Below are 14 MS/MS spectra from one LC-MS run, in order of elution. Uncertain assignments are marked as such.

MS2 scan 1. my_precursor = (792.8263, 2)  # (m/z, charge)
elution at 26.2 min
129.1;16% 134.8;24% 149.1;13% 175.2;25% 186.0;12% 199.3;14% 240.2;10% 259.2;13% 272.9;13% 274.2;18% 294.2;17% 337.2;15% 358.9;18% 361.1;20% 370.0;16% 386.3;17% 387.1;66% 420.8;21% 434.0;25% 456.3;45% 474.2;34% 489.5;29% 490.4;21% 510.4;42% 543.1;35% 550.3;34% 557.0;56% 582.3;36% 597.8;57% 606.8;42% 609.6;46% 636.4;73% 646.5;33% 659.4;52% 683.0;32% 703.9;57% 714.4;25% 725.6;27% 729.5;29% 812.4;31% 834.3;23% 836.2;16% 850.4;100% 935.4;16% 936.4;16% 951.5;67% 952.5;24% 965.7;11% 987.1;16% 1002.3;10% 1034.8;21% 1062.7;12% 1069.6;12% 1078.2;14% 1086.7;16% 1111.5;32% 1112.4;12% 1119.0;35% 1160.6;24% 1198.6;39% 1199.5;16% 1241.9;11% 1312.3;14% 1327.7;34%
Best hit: C[Carbamidomethyl]PESC[Carbamidomethyl]TC[Carbamidomethyl]SETVVR, 0.99
From protein: Slit homolog 3 protein isoform X1 (slit3, A0AC58H752)
Neutral mass: 1583.638 Da
Peak labels: 850.4 [y7], 951.5 [y8], 387.1 [b3], 456.3 [y4-H2O or b4-H2O], 1198.6 [y10], 474.2 [b4], 1327.7 [y11], 1111.5 [y9], 175.2 [y1], 952.5 [y8 isotope], 274.2 [y2], 1199.5 [y10 isotope], 1112.4 [y9 isotope], 240.2 [b2-H2O]

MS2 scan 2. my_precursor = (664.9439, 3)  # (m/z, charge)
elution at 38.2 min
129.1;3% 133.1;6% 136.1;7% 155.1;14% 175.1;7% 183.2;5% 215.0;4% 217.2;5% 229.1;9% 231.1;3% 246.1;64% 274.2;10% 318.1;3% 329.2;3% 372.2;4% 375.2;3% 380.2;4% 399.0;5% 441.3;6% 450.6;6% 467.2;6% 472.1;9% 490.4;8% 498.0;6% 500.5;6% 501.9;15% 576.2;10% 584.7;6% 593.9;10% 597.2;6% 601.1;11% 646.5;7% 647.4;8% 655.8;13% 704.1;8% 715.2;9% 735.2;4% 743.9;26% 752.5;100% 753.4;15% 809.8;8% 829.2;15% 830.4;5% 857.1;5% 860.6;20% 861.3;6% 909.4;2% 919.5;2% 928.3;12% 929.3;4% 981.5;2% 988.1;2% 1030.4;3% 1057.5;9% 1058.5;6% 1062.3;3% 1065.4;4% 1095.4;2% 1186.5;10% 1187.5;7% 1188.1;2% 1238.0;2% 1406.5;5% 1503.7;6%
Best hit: C[Carbamidomethyl]ITDPGYEEVNNC[Carbamidomethyl]HER, 0.99
From protein: Pre-mRNA-splicing factor SYF1 (xab2, Q1LY92)
Neutral mass: 1991.810 Da
Peak labels: 752.5 [y12^2], 246.1 [a2], 860.6 [y14^2], 501.9 [y12^3], 829.2 [y6], 928.3 [y7], 601.1 [y4], 274.2 [b2], 1186.5 [y9], 593.9 [y9^2], 715.2 [y5], 472.1 [b4-H2O], 1057.5 [y8], 809.8 [y13^2], 704.1 [y11^2], 490.4 [b4], 175.1 [y1], 1187.5 [y9 isotope], 136.1 [immonium Y], 1503.7 [y12], 441.3 [y3], 133.1 [a1], 1058.5 [y8 isotope], 830.4 [y6 isotope], 1406.5 [y11], 1065.4 [b9], 929.3 [y7 isotope], 375.2 [b3]

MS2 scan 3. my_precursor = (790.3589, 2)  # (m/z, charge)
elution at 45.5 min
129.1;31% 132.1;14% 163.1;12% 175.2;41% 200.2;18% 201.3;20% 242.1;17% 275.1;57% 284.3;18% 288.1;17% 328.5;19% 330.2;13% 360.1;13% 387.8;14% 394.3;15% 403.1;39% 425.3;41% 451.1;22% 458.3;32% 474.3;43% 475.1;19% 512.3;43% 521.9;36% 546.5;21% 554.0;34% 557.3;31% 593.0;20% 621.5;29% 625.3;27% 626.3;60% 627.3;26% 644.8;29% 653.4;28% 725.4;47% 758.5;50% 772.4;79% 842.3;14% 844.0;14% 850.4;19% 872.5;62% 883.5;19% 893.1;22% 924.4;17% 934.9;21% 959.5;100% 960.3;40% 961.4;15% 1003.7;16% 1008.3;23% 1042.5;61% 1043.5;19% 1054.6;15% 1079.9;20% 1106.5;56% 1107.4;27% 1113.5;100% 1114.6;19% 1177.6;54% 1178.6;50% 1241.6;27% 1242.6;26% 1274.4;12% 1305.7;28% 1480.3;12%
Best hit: NC[Carbamidomethyl]QAM[Oxidation]SFVNSHLR, 0.99
From protein: Apolipoprotein Bb, tandem duplicate 1 isoform X1 (apobb.1, A0A8M2B7H0)
Neutral mass: 1578.703 Da
Peak labels: 959.5 [y8], 872.5 [y7], 626.3 [y5], 275.1 [b2], 1106.5 [y9], 1177.6 [y10], 1178.6 [y10 isotope], 725.4 [y6], 512.3 [y4], 474.3 [b4], 175.2 [y1], 425.3 [y3], 960.3 [y8 isotope], 403.1 [b3], 554.0 [y9^2], 1305.7 [y11], 653.4 [y11^2], 1107.4 [y9 isotope], 627.3 [y5 isotope], 288.1 [y2]

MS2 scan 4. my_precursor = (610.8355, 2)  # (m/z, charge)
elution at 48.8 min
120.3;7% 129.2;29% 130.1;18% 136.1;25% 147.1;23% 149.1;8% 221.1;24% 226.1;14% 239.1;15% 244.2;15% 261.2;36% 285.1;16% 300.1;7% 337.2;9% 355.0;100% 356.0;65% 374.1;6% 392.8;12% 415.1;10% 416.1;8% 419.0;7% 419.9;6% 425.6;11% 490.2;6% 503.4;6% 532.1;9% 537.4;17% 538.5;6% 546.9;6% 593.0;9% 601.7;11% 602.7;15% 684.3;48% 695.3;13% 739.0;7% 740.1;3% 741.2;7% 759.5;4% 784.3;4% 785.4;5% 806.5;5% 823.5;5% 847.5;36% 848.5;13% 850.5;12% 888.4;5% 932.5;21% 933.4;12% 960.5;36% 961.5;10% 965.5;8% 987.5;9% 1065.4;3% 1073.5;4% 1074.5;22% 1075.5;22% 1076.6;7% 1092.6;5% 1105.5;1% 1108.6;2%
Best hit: VRDVVDYINK, 0.99
From protein: Apolipoprotein B-100 (apoba, A0A8N7T7N7)
Neutral mass: 1219.656 Da
Peak labels: 684.3 [b6], 960.5 [b8], 261.2 [y2], 847.5 [b7], 129.2 [y1-H2O], 136.1 [immonium Y], 147.1 [y1], 1074.5 [b9], 932.5 [a8], 537.4 [y4], 244.2 [y2-NH3], 239.1 [b2-NH3], 848.5 [b7 isotope], 850.5 [y7], 601.7 [parent-H2O^2], 961.5 [b8 isotope], 965.5 [y8], 538.5 [y4 isotope]

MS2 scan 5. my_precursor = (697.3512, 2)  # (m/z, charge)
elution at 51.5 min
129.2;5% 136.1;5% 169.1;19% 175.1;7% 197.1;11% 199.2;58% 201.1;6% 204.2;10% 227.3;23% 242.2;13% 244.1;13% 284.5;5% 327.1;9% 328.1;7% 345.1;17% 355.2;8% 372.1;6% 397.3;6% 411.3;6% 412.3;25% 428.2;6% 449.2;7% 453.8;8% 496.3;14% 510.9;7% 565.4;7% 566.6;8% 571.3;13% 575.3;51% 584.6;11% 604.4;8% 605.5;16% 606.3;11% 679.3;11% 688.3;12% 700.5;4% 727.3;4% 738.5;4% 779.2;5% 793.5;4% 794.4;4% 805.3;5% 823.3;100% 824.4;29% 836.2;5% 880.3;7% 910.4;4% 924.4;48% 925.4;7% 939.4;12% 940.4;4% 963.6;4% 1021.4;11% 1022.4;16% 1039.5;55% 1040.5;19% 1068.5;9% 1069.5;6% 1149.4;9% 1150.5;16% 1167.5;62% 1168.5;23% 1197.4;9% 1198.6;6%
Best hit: LIQDTPTESSFR, 0.99
From protein: Carboxypeptidase D isoform X1 (cpda, A0ACD6B5H7)
Neutral mass: 1392.688 Da
Peak labels: 823.3 [y7], 1167.5 [y10], 199.2 [a2], 1039.5 [y9], 575.3 [y10-H2O^2], 924.4 [y8], 824.4 [y7 isotope], 412.3 [y7^2], 227.3 [b2], 1168.5 [y10 isotope], 1040.5 [y9 isotope], 1022.4 [y9-NH3], 1150.5 [y10-NH3], 496.3 [y4], 571.3 [b5], 688.3 [parent-H2O^2], 1021.4 [y9-H2O], 584.6 [y10^2], 355.2 [b3], 453.8 [y8-H2O^2], 925.4 [y8 isotope], 175.1 [y1], 805.3 [y7-H2O]

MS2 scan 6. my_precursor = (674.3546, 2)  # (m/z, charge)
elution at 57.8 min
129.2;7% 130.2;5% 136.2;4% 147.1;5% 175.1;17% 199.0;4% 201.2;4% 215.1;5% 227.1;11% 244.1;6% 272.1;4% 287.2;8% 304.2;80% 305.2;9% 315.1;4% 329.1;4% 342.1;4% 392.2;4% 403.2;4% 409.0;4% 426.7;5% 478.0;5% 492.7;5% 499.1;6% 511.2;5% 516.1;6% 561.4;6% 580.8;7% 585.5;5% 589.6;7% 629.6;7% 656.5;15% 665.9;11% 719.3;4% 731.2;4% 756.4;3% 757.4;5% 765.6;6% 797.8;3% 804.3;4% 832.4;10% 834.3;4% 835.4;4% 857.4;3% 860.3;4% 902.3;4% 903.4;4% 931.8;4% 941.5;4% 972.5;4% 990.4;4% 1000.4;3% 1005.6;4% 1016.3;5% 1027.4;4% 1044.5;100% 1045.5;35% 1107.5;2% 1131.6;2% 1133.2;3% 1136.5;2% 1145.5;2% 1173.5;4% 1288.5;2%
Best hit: SRVTFQLPDER, 0.99
Neutral mass: 1346.695 Da
Peak labels: 1044.5 [b9], 304.2 [y2], 1045.5 [b9 isotope], 175.1 [y1], 227.1 [b2-NH3], 832.4 [b7], 287.2 [y2-NH3 or b5-H2O^2], 516.1 [y4], 244.1 [b2], 757.4 [y6], 1027.4 [b9-NH3], 1173.5 [b10], 719.3 [b6], 1005.6 [y8]

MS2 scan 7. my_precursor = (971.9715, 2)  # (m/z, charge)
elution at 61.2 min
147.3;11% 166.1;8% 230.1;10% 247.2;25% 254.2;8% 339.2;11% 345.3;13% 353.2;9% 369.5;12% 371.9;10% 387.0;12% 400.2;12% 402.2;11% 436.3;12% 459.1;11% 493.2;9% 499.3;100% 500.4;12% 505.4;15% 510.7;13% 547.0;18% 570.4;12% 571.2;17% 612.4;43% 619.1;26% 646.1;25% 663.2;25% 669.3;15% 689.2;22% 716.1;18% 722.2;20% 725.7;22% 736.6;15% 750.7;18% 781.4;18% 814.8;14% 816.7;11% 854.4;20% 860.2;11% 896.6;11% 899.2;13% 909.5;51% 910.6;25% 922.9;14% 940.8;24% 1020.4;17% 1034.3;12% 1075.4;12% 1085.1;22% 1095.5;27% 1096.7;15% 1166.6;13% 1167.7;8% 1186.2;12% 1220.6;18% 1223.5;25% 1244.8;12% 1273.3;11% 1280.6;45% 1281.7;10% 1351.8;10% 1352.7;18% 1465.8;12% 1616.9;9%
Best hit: VM[Oxidation]AC[Carbamidomethyl]NAGGAGEPAEIPGVVK, 0.99
From protein: Titin isoform X1 (ttn.2, A0AC58GHF7)
Neutral mass: 1941.928 Da
Peak labels: 499.3 [y5], 909.5 [y9], 1280.6 [y14], 612.4 [y6], 1095.5 [y11], 646.1 [b6-NH3], 247.2 [b2], 663.2 [b6], 910.6 [y9 isotope], 1096.7 [y11 isotope], 1166.6 [y12], 345.3 [y3], 500.4 [y5 isotope], 1465.8 [y16], 1034.3 [b11], 402.2 [y4], 1281.7 [y14 isotope], 1351.8 [y15], 1167.7 [y12 isotope]

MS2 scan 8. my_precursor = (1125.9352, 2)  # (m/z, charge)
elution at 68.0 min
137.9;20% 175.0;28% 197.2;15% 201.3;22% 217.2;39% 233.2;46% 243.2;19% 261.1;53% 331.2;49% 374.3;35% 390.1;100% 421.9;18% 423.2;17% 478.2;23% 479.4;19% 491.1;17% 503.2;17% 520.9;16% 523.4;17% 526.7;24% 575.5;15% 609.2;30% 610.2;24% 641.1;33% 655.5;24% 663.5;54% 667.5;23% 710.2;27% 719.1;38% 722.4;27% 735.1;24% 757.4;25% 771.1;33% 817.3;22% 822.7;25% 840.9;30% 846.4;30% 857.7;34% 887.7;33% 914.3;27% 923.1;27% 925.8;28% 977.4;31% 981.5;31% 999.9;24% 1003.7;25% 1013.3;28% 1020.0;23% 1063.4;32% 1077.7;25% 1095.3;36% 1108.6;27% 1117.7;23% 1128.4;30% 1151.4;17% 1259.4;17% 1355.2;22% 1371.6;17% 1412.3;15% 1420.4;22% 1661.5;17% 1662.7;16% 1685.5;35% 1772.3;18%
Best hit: M[Oxidation]IEISNEC[Carbamidomethyl]MNVC[Carbamidomethyl]EM[Oxidation]GMDR, 0.80 / M[Oxidation]IEISNEC[Carbamidomethyl]M[Oxidation]NVC[Carbamidomethyl]EMGMDR, 0.15
The fragments leave the site open.
From protein: Crystallin, beta B1,-like 2 (crybb1l2, A7E2K5)
Neutral mass: 2249.856 Da
Peak labels under the best match: 390.1 [b3], 261.1 [b2], 233.2 [a2], 1013.3 [y8], 175.0 [y1], 914.3 [y7], 478.2 [y4], 243.2 [b2-H2O], 503.2 [b4], 1661.5 [y13], 1662.7 [y13 isotope]

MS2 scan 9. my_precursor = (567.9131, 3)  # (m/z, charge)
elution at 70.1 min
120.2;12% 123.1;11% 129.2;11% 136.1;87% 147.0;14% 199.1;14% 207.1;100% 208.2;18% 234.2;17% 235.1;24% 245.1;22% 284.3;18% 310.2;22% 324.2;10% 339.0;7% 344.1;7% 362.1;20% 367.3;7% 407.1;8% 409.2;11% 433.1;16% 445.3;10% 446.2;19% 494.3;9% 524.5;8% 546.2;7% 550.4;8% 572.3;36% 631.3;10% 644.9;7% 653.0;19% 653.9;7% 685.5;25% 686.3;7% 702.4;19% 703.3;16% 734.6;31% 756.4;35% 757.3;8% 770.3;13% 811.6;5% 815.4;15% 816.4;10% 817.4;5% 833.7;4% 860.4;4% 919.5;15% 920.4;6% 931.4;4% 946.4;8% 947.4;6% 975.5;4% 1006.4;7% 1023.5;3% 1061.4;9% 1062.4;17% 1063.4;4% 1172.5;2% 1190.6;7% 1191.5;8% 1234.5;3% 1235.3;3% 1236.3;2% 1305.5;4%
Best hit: SFYNEDMIAHMESK, 0.99
From protein: A kinase (PRKA) anchor protein 8-like (akap8l, A0A0H2UKW6)
Neutral mass: 1700.717 Da
Peak labels: 207.1 [a2], 136.1 [immonium Y], 756.4 [b6], 734.6 [y12^2], 235.1 [b2], 653.0 [y11^2], 702.4 [y6], 234.2 [y2], 815.4 [y7], 147.0 [y1], 120.2 [immonium F], 129.2 [y1-H2O], 631.3 [y5], 494.3 [y4], 1061.4 [y9], 757.3 [b6 isotope], 1191.5 [b10-NH3], 946.4 [y8], 1190.6 [y10], 1172.5 [y10-H2O]

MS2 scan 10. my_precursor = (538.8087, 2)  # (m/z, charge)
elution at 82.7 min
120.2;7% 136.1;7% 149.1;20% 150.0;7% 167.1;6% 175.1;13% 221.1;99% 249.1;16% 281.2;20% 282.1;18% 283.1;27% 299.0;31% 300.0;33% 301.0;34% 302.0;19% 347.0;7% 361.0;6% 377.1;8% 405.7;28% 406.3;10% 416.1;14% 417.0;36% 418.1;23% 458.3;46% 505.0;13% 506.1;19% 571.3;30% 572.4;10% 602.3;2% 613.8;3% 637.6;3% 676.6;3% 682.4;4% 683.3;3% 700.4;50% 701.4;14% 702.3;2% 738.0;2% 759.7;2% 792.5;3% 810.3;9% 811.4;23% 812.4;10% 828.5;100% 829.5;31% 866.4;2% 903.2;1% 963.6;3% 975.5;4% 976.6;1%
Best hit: TFQELGILR, 0.99
From protein: P-type phospholipid transporter (abca1b, E7F2Y6)
Neutral mass: 1075.603 Da
Peak labels: 828.5 [y7], 221.1 [a2], 700.4 [y6], 458.3 [y4], 829.5 [y7 isotope], 571.3 [y5], 405.7 [y7-H2O^2], 811.4 [y7-NH3], 506.1 [b4], 249.1 [b2], 701.4 [y6 isotope], 175.1 [y1], 812.4 [y7-NH3 isotope], 572.4 [y5 isotope], 377.1 [b3], 120.2 [immonium F], 682.4 [y6-H2O], 975.5 [y8], 602.3 [b5-NH3], 976.6 [y8 isotope]

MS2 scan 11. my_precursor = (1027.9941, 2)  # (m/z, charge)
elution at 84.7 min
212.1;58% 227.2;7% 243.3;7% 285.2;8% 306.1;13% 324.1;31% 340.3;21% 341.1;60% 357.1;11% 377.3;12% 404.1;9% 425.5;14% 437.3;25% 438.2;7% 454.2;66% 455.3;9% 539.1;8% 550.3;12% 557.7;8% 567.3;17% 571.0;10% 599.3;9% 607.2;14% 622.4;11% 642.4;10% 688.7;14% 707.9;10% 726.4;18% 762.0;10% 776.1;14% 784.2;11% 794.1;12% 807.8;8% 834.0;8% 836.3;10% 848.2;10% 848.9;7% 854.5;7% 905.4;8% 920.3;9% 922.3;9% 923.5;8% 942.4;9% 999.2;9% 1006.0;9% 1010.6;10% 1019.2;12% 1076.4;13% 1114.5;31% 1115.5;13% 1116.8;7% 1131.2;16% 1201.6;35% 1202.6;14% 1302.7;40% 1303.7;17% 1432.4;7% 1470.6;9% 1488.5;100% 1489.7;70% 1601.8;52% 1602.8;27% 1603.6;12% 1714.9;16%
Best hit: NPEIIGETSPYQYSVAMR, 0.99
From protein: FRAS1-related extracellular matrix protein 3 precursor (frem3, B6IDE8)
Neutral mass: 2053.974 Da
Peak labels: 1488.5 [y13], 1489.7 [y13 isotope], 454.2 [b4], 341.1 [b3], 212.1 [b2], 1601.8 [y14], 1302.7 [y11], 1201.6 [y10], 1114.5 [y9], 324.1 [b3-NH3], 1602.8 [y14 isotope], 437.3 [b4-NH3], 726.4 [y6], 1303.7 [y11 isotope], 567.3 [b5], 1714.9 [y15], 607.2 [b6-NH3], 1202.6 [y10 isotope], 306.1 [y2], 1115.5 [y9 isotope], 1019.2 [parent-H2O^2], 377.3 [y3], 550.3 [b5-NH3], 836.3 [b8-H2O or y7-H2O], 455.3 [b4 isotope], 1470.6 [y13-H2O], 557.7 [y9^2], 438.2 [b4-NH3 isotope]

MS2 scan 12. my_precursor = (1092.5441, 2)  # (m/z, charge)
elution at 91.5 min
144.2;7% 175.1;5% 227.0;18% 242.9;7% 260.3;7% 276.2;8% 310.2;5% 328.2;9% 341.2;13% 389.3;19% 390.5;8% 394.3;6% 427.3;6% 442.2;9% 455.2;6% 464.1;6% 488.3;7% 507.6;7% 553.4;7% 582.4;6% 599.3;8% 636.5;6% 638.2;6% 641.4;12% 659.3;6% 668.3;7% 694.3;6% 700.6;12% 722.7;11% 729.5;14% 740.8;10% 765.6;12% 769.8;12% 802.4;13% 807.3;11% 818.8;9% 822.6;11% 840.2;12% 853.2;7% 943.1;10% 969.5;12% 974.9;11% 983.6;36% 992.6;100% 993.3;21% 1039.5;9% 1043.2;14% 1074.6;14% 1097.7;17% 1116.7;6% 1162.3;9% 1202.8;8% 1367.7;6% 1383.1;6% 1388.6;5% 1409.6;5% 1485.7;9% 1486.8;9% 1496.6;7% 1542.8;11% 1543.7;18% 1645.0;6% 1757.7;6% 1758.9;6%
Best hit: VTPENTGPWSQEELQVLEK, 0.99
From protein: Mediator of RNA polymerase II transcription subunit 14 (med14, A0A8M1PFL7)
Neutral mass: 2183.074 Da
Peak labels: 992.6 [y17^2], 983.6 [y17-H2O^2], 389.3 [y3], 1097.7 [y9-H2O], 729.5 [y6], 1043.2 [y18^2], 969.5 [y8-H2O], 822.6 [y14^2], 1542.8 [y13], 1486.8 [y12 isotope], 1485.7 [y12], 599.3 [y5-NH3], 276.2 [y2], 1202.8 [y10], 488.3 [y4], 427.3 [b4], 1388.6 [y11]

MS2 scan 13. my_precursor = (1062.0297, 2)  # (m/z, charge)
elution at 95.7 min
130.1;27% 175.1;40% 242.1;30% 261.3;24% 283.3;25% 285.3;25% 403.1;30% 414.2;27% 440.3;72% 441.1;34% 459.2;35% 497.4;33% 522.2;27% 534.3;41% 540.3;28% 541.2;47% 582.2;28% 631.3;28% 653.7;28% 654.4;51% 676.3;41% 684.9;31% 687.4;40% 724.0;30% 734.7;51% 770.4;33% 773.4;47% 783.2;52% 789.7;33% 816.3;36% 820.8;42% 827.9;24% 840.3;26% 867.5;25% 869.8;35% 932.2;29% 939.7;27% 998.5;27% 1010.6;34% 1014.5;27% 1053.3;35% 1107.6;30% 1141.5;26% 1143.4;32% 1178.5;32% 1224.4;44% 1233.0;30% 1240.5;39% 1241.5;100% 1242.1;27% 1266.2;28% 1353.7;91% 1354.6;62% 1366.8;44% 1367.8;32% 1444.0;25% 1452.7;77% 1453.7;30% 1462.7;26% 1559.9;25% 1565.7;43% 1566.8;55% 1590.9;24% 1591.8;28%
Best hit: QESNVLVLTESNFDETVAK, 0.90
From protein: Thioredoxin domain-containing protein 5 (txndc5, F1R184)
Neutral mass: 2122.045 Da
Peak labels: 1353.7 [y12], 1452.7 [y13], 1354.6 [y12 isotope], 541.2 [b5-NH3], 1565.7 [y14], 1240.5 [y11], 459.2 [b4], 1053.3 [parent-H2O^2], 1010.6 [y9], 770.4 [b7], 1453.7 [y13 isotope], 540.3 [b5-H2O], 130.1 [y1-NH3]

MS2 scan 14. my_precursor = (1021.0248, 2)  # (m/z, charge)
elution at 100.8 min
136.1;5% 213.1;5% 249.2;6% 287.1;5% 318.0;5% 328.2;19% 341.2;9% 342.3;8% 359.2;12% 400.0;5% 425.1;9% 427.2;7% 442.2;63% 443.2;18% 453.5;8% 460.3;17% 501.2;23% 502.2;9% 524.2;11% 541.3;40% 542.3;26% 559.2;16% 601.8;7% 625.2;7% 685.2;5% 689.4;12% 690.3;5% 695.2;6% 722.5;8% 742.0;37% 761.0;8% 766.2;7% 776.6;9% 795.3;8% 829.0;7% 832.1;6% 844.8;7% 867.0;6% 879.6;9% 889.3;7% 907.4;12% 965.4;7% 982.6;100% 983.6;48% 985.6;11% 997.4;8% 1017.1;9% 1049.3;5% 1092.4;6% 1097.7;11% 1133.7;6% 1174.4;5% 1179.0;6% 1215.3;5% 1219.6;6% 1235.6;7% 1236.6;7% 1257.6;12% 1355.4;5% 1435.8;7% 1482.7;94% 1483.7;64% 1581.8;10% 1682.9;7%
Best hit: NPFTVPGAC[Carbamidomethyl]DPPVLTNITK, 0.90
From protein: Titin isoform X1 (ttn.1, A0AC58GHJ4)
Neutral mass: 2040.035 Da
Peak labels: 982.6 [y9], 1482.7 [y14], 1483.7 [y14 isotope], 442.2 [b4-H2O], 983.6 [y9 isotope], 541.3 [b5-H2O], 742.0 [y14^2], 460.3 [b4], 559.2 [b5], 359.2 [b3], 689.4 [y6], 1257.6 [y11], 1097.7 [y10], 1581.8 [y15], 341.2 [b3-H2O], 766.2 [b8-H2O], 1235.6 [b12-H2O], 1682.9 [y16], 695.2 [b7-H2O], 690.3 [y6 isotope]

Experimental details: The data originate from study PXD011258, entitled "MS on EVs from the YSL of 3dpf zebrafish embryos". Organism of origin: Danio rerio. The study characterises extracellular vesicles (exosomes) in zebrafish using CD63-pHluorin as a marker. EVs from cultured zebrafish fibroblasts were profiled first. Then EVs from dissociated 3 dpf embryos expressing CD63-pHluorin in the yolk syncytial layer were enriched by GFP-trap and compared with a background pull-down from non-expressing control embryos. Embryos dissociated with collagenase I; exosomes isolated from supernatant by ultracentrifugation; GFP-trap enrichment; nanoLC C18 100 min gradient on Orbitrap Fusion, HCD with ion trap MS2. Experimental condition: material: extracellular vesicles. The enzyme used for digestion was trypsin. Instrument = LTQ Orbitrap; fragmentation = HCD. Expect fragment mass errors of up to 0.5 m/z.